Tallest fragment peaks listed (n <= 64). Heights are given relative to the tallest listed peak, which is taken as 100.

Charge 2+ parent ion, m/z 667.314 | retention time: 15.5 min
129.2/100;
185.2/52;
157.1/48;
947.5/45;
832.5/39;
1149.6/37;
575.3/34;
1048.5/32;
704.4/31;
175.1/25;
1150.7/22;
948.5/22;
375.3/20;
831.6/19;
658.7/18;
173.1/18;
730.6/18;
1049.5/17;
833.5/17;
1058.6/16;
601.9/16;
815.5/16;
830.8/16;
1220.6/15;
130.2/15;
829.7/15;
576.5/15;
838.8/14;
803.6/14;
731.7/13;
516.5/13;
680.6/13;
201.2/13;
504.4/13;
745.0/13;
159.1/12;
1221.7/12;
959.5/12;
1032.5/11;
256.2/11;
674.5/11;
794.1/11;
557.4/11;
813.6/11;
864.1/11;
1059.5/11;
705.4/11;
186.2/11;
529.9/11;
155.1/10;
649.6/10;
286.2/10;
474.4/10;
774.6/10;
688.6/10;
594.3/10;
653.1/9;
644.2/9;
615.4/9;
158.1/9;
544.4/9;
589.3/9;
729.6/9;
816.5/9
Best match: IATTDQEAEAER, probability 99%
Modified residues: none | Calculated mass: 1332.6157 Da | Cleavages seen: 10 of 11 | Species: Exaiptasia diaphana
Assigned peaks:
  157.1 a(2)
  175.1 y(1)
  185.2 b(2)
  286.2 b(3) or y(2)-H2O
  375.3 y(3)
  474.4 y(8)++ or a(5)
  504.4 y(4)
  575.3 y(5)
  576.5 y(5) isotope
  704.4 y(6)
  705.4 y(6) isotope
  832.5 y(7)
  833.5 y(7) isotope
  947.5 y(8)
  948.5 y(8) isotope
  959.5 b(9)
  1048.5 y(9)
  1049.5 y(9) isotope
  1149.6 y(10)
  1150.7 y(10) isotope
  1220.6 y(11)
  1221.7 y(11) isotope

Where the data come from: This one is from Exaiptasia diaphana. Sample conditions: material: host tissue fraction (symbionts removed). The proteins were cleaved with trypsin. Instrument: Orbitrap Fusion Lumos, HCD. Fragment tolerance: 0.5 m/z.